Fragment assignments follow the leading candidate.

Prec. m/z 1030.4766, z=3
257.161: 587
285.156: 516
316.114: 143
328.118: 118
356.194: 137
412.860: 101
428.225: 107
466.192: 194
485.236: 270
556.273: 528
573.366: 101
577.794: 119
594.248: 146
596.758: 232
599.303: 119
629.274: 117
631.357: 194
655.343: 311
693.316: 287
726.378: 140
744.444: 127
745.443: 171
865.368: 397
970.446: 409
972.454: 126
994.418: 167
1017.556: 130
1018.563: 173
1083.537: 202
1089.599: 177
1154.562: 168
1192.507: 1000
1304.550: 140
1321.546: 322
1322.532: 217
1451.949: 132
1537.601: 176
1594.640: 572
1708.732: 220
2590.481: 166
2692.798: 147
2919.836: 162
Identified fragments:
257.161: a2
285.156: b2
316.114: int. AED
356.194: b3
466.192: y3
485.236: b4
556.273: b5
594.248: y4
596.758: y10++
655.343: b6
693.316: y5
726.378: b7
865.368: y7
970.446: b9
994.418: y8
1083.537: b10
1154.562: b11
1192.507: y10
1321.546: y11
1594.640: y14
Plausible peptides:
1) (+57.02)-NLAEAVAEDLAEVLGSEEPTEGDVQC(+57.02)MR (prob. 75%)
2) another sequence or form (prob. 25%)
Precursor neutral mass: 3088.408 Da

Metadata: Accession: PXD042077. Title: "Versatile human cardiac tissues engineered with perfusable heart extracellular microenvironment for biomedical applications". The biological material was derived from Sus scrofa domesticus. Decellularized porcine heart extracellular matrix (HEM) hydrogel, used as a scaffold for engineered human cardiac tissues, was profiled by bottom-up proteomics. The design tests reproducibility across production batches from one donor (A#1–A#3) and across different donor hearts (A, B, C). Sample conditions: material: decellularized heart extracellular matrix hydrogel. The peptides result from digestion with trypsin. The spectra come from Q Exactive HF, and fragmentation was by HCD.